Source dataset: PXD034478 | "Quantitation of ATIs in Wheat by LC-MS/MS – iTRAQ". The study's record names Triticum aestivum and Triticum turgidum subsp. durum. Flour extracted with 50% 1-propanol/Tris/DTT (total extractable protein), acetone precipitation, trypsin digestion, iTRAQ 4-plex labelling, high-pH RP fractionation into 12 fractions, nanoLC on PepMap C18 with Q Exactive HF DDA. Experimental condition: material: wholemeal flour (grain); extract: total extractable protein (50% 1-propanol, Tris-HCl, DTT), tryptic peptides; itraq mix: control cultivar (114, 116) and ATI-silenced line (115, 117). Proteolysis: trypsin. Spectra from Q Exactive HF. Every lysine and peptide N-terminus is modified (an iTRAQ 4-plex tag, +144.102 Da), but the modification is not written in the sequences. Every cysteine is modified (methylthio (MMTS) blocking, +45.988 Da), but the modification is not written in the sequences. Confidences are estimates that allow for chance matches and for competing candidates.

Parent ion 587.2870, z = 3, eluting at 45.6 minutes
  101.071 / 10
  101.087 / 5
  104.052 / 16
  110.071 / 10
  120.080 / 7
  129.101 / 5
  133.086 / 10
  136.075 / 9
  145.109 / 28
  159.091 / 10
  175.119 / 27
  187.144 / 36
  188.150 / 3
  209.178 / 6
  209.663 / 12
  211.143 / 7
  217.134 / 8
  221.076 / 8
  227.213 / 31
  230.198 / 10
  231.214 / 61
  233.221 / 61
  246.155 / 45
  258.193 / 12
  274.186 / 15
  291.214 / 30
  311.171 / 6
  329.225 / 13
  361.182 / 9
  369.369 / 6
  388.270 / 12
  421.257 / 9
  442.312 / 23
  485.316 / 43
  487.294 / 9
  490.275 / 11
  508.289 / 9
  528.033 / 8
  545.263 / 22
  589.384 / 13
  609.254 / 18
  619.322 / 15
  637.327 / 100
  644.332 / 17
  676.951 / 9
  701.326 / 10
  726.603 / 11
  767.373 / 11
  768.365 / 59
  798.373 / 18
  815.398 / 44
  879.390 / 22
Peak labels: 175.12: y1 +R; 246.16: y2 +A; 361.18: y3 +D; 609.25: y5 +M[Oxidation]T; 879.39: y8 +GNV; 258.19: b1 +I; 421.26: b2 +Y; 508.29: b3 +S; 637.33: b4 +E; 768.37: b5 +M; 545.26: y5-CH4SO; 644.33: y6-CH4SO; 815.40: y8-CH4SO; 490.28: b3-H2O; 619.32: b4-H2O; 230.20: a1; 104.05: imm M; 136.08: imm Y; 145.11: whole tag
Match: IYSEMIGNVM[Oxidation]TDAR - 99%
Share of listed intensity explained: 48%; Bonds covered: 10 of 13; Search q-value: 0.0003